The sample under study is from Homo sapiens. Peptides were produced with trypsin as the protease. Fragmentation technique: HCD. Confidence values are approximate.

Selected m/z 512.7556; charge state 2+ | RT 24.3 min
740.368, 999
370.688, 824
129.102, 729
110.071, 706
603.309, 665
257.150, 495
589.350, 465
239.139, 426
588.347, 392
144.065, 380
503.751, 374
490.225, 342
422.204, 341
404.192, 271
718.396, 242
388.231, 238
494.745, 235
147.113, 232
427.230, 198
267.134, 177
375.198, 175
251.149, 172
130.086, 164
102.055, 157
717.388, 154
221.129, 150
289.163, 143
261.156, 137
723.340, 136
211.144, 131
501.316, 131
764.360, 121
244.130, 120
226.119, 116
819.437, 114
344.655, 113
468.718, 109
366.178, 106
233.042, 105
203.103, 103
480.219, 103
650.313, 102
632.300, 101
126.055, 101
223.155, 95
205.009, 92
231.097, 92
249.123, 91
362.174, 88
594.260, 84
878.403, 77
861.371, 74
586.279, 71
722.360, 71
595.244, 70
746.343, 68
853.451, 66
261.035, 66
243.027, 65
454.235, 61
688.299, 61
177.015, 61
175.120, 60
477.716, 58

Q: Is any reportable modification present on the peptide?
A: Yes - acetylation on the N-terminus.

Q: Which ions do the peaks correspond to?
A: 147.11 [y1 +K], 261.16 [y2 +N], 375.20 [y3 +N], 490.23 [y4 +D], 603.31 [y5 +L], 740.37 [y6 +H], 370.69 [y6 2+], 853.45 [y7 +L], 427.23 [y7 2+], 422.20 [b3 +[Acetyl]-ELH], 650.31 [b5 +LD], 764.36 [b6 +N], 878.40 [b7 +N], 129.10 [y1-H2O], 130.09 [y1-NH3], 244.13 [y2-NH3], 586.28 [y5-NH3], 722.36 [y6-H2O], 723.34 [y6-NH3], 362.17 [y6-NH3 2+], 267.13 [b2-H2O], 404.19 [b3-H2O], 632.30 [b5-H2O], 746.34 [b6-H2O], 861.37 [b7-NH3], 144.07 [a1], 257.15 [a2], 503.75 [precursor-H2O 2+], 223.16 [internal-LH-CO], 251.15 [internal-LH], 366.18 [internal-HLD], 480.22 [internal-HLDN], 102.06 [imm. E], 110.07 [imm. H]

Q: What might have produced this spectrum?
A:
#1 [Acetyl]-ELHLDNNK (confidence 0.99)